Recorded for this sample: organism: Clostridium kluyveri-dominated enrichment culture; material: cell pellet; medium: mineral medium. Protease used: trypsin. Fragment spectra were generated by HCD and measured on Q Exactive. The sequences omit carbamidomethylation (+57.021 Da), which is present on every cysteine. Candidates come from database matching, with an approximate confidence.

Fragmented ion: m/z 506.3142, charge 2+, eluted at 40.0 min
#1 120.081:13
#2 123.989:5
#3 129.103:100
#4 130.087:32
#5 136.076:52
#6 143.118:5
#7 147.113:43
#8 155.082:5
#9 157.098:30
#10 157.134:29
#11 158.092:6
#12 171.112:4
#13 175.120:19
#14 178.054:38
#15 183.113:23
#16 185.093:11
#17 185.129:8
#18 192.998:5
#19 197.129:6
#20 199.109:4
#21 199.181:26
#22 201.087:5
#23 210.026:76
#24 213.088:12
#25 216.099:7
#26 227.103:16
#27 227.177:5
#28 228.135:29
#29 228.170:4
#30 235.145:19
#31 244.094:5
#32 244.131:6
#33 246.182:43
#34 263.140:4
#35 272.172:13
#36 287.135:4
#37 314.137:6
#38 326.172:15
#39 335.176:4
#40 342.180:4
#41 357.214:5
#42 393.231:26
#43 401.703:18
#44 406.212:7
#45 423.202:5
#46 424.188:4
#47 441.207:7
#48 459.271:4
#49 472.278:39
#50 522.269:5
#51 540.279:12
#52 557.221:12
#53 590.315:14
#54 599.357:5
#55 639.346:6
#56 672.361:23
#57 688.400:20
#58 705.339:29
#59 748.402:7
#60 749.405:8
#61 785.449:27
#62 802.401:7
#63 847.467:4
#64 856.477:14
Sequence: ILPGTNAVVK (prob. 0.90)
Molecular formula: C46H82N12O13
Calculated monoisotopic mass: 1010.6124 Da
Precursor mass error: +1.4 ppm
Cleavages seen: 4 of 9
Observed mass: 1010.614 Da
Order not fixed by the main ion series: G4-V8
Fragment assignments: 129.10 -> y1-H2O+, 147.11 -> y1+, 246.18 -> y2+, 130.09 -> y1-NH3+, 785.45 -> y8+, 393.23 -> y8++, 199.18 -> a2+, 688.40 -> y7+, 540.28 -> int. PGTNAV, 441.21 -> int. PGTNA, 227.18 -> b2+, 287.14 -> int. TNA, 228.17 -> y2-H2O+